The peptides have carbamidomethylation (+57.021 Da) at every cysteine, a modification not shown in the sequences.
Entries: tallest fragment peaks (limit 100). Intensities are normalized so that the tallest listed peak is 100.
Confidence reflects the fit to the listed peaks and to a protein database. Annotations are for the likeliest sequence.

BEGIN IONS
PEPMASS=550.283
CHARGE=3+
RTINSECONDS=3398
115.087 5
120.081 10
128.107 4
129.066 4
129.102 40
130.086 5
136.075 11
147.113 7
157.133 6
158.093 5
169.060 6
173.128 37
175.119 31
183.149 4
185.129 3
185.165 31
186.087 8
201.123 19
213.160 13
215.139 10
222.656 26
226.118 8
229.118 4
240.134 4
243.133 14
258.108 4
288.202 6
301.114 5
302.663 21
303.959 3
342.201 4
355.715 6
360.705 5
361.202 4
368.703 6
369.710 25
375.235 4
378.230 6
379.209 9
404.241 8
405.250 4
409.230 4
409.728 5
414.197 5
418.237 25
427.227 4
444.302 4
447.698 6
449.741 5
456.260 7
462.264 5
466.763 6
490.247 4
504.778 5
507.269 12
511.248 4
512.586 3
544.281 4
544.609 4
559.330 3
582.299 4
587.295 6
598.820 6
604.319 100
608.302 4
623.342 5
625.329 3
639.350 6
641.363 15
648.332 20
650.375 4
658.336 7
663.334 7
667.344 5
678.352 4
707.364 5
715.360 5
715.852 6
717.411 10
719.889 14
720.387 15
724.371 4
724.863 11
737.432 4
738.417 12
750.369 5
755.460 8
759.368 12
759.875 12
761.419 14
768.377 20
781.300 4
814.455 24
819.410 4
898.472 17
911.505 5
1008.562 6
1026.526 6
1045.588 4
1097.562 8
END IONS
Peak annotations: 175.119 (y1 +R), 444.302 (y3 +LR), 222.656 (y3^2), 559.330 (y4 +D), 378.230 (y6^2 +PV), 582.299 (y10^2), 667.344 (y12^2 +AV), 724.863 (y13^2 +D), 768.377 (y14^2 +S), 512.586 (y14^3), 201.123 (b2 +IS), 158.093 (y1-NH3), 738.417 (y6-NH3), 658.336 (y12-H2O^2), 715.852 (y13-H2O^2), 759.368 (y14-H2O^2), 173.128 (a2), 544.281 (precursor-H2O^3), 544.609 (precursor-NH3^3), 759.875 (y14-H2O^2 M+1)
Top candidate: ISDAVAALDPVDLRR and a calcium ion in place of two protons (+37.947 Da), position not fixed by the fragments
Posterior probability: 0.90
Protein: Myomesin 2 (Myom2, Q14BI5) | Residues: 471-485

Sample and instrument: Species of origin: Mus musculus. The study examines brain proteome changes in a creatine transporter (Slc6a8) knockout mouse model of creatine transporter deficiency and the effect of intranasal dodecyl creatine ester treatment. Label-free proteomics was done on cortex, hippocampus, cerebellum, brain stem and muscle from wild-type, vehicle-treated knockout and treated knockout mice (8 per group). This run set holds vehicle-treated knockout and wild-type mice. Protease used: trypsin. The mass spectrometer used was Q Exactive HF, with HCD as the fragmentation method.